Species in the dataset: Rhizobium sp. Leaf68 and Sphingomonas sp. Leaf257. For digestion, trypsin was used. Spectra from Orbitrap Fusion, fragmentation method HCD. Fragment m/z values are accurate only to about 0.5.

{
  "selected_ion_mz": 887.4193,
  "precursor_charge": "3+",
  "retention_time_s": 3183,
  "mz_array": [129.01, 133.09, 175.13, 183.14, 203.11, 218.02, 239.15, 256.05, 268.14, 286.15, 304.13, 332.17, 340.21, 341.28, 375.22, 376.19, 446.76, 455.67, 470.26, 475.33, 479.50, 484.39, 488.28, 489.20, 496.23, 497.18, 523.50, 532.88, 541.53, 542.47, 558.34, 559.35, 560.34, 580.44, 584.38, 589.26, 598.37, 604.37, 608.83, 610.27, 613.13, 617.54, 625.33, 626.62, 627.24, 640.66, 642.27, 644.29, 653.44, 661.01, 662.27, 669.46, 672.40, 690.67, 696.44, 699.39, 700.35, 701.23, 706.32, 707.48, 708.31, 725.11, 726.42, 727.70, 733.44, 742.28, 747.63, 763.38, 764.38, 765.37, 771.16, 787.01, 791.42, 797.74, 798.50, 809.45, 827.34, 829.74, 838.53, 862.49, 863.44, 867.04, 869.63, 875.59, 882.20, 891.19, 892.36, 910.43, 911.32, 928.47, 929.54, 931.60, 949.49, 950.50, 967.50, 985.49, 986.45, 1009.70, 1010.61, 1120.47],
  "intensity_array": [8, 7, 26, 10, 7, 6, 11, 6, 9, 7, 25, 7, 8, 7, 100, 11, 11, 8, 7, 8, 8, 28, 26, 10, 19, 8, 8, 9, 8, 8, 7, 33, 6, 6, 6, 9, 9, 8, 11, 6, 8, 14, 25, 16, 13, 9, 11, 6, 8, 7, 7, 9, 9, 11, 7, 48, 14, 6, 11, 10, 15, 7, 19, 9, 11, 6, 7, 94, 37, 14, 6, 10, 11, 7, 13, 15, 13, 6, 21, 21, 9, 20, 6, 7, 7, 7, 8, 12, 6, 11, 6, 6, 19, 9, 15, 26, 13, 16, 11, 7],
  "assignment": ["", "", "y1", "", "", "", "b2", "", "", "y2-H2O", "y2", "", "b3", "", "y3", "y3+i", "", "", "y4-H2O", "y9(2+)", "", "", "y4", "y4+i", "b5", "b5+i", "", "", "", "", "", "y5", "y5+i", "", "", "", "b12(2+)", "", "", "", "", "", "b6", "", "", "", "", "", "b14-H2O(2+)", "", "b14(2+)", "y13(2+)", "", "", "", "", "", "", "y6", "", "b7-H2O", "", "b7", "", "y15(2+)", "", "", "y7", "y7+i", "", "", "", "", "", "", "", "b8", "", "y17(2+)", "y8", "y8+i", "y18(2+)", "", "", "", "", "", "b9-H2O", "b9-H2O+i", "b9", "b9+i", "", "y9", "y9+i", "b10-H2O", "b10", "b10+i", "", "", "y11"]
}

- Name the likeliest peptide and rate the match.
  HTTGVETTTGPLGAGC[Carbamidomethyl]GNSVGM[Oxidation]AIAER 99%

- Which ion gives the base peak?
  The annotation at m/z 375.22 is y3, which stands for the last 3 residues (AER), charge 1+.

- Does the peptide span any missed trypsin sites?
  None.

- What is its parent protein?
  Transketolase (tkt, A0ABU5LTT5, Sphingomonas sanguinis), residues 135 to 161; number of other genes with the same peptide: 3.

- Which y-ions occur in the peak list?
  y1, y2, y3, y4, y5, y6, y7, y8, y9, y11, y13, y15, y17 and y18.